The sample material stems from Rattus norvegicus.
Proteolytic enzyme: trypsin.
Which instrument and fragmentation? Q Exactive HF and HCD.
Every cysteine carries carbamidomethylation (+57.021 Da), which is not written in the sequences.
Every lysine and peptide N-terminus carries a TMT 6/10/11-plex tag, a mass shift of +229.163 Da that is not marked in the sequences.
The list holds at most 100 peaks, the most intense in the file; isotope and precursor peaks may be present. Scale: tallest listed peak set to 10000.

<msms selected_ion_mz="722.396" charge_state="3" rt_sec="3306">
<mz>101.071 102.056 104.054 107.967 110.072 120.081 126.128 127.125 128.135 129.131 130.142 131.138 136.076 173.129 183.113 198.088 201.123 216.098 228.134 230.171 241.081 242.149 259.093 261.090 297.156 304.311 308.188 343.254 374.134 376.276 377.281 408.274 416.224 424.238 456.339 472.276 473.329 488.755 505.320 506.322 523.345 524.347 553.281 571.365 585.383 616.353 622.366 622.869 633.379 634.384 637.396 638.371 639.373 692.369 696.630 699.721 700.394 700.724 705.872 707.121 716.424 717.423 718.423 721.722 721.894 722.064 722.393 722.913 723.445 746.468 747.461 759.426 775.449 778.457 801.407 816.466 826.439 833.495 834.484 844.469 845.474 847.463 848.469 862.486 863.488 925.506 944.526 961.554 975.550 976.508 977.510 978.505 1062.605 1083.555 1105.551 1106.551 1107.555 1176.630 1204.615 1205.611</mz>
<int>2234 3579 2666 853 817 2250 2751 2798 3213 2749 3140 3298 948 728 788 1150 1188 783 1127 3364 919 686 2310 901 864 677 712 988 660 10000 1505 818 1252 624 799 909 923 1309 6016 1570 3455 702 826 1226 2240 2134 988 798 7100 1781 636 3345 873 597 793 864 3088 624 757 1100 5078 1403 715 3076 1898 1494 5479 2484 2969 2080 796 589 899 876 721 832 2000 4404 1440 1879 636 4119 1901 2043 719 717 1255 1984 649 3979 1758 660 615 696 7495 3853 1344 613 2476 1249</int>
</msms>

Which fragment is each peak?
y1 at 376.276, y2 at 505.320, y3 at 633.379, y4 at 746.468, y5 at 833.495, y6 at 961.554, b1 at 343.254, b2 at 456.339, b3 at 585.383, b4 at 716.424, b5 at 847.463, b6 at 976.508, b7 at 1105.551, b8 at 1204.615, y3-NH3 at 616.353, y3-H2O++ at 308.188, y5-NH3 at 816.466, y6-NH3 at 944.526, y6-H2O++ at 472.276, a8 at 1176.630, precursor+++ at 722.393, internal SL-CO at 173.129, internal SL-H2O at 183.113, internal QS-H2O at 198.088, internal SL at 201.123, internal QS at 216.098, internal VQ at 228.134, internal EE-H2O at 241.081, internal LQ at 242.149, internal EE at 259.093, internal EM at 261.090, imm. Q at 101.071, imm. E at 102.056, imm. M at 104.054, tag ion at 230.171, reporter ion at 126.128, reporter ion at 127.125, reporter ion at 128.135, reporter ion at 129.131, reporter ion at 130.142, reporter ion at 131.138, y1 isotope at 377.281, y2 isotope at 506.322, y3 isotope at 634.384, b4 isotope at 717.423, b4 2nd isotope at 718.423, b5 isotope at 848.469, b6 isotope at 977.510, b6 2nd isotope at 978.505, b7 isotope at 1106.551, b7 2nd isotope at 1107.555, b8 isotope at 1205.611

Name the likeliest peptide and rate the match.
LLEMMEEVQSLQEK
Match probability: 0.99

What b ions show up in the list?
b1, b2, b3, b4, b5, b6, b7 and b8.

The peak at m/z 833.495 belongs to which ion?
mz=833.495; ion=y5; description=the last 5 residues (SLQEK), charge 1+

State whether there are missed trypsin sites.
Zero.

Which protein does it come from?
Myotubularin-related protein 12 (Mtmr12, Q5FVM6), residues 665 to 678.